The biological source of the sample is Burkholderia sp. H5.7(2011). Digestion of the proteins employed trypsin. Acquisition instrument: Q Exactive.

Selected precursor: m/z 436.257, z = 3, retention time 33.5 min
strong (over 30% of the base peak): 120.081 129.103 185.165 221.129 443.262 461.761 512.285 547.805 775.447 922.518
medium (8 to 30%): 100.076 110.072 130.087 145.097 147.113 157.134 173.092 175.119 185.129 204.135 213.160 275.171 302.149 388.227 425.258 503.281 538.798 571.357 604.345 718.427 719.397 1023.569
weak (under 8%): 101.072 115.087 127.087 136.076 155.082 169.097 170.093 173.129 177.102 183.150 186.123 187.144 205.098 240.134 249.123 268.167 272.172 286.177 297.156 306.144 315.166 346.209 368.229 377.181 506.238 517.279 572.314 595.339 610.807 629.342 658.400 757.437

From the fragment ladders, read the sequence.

The precursor at m/z 436.257, charge 3+, has a neutral mass of 1305.749 Da.

y series | from C-terminus | start H2O + H+ (19.018):
y1 147.113: +128.095 = K
y2 204.135: +57.022 = G
y3 275.171: +71.036 = A
y4 346.209: +71.038 = A
y5 443.262: +97.053 = P
y6 571.357: +128.095 = K
y7 718.427: +147.070 = F
y8 775.447: +57.020 = G
y9 922.518: +147.071 = F
y10 1023.569: +101.051 = T
End of the y ladder to MH+: 283.19 = an unassigned stretch

That gives [gap 283.19]TFGFKPAAGK; these steps do not settle the rest.

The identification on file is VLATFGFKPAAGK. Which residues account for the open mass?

Gap 283.19 -> VLA (283.190)
Total: 1305.745 Da calculated, 1305.749 Da from the precursor.

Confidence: near certain, 99%
Peak identities: imm(F) = 120.08, y(1)-H2O = 129.10, y(1)-NH3 = 130.09, internal AT-CO = 145.10, y(1) = 147.11, internal AT-H2O = 155.08, internal LA-CO = 157.13, internal PA = 169.10, internal AT = 173.09, internal FG-CO = 177.10, internal LA = 185.13, a(2) = 185.17, y(2)-H2O = 186.12, y(2) = 204.14, internal FG = 205.10, b(2) = 213.16, internal TF-CO = 221.13, internal PAA = 240.13, internal TF = 249.12, internal LAT-H2O = 268.17, y(3) = 275.17, internal LAT = 286.18, internal PAAG = 297.16, internal TFG = 306.14, y(4) = 346.21, internal KPAA = 368.23, internal ATFG = 377.18, y(8) 2+ = 388.23, y(5) = 443.26, y(9) 2+ = 461.76, y(10)-H2O 2+ = 503.28, y(10) 2+ = 512.29, y(11)-H2O 2+ = 538.80, y(11) 2+ = 547.81, y(6) = 571.36, b(12)-NH3 2+ = 572.31, y(12)-H2O 2+ = 595.34, y(12) 2+ = 604.35, y(7) = 718.43, y(8) = 775.45, y(9) = 922.52, y(10) = 1023.57